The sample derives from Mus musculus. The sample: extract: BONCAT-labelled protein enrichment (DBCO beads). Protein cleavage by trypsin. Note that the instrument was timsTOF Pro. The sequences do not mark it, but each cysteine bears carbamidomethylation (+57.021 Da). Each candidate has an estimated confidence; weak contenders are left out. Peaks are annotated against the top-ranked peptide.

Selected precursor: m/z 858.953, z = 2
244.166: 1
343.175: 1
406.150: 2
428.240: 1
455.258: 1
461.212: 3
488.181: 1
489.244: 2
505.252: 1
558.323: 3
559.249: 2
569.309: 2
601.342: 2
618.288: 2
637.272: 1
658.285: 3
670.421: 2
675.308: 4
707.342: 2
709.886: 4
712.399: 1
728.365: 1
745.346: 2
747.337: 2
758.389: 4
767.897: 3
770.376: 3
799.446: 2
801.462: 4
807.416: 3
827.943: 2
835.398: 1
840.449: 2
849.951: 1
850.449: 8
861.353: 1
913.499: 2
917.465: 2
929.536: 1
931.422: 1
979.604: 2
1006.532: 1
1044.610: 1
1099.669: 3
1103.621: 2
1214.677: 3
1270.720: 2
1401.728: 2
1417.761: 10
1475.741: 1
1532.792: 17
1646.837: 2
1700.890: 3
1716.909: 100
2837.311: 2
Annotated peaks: 244.166 is y2; 618.288 is b6; 658.285 is b7-NH3; 670.421 is y6; 675.308 is b7; 728.365 is b14-H2O++; 758.389 is y14-NH3++; 770.376 is b8-H2O; 801.462 is y7; 849.951 is precursor-H2O++; 850.449 is precursor-NH3++; 929.536 is y8; 1417.761 is y13; 1532.792 is y14; 1716.909 is precursor
Candidate peptides:
1. ALDFGNGLQMLGQKPK (confidence 99%)
Modifications: none
Chemical formula: C76H125N21O22S
Intensity explained: 68%
Bonds covered: 8 of 15
Source protein: Fatty acid CoA ligase Acsl3 (Acsl3, Q9CZW4)
Position in protein: 144-159
Organism: Mus musculus
Residues the ladder does not order: A1-L2, F4-N6, L11-K14, P15-K16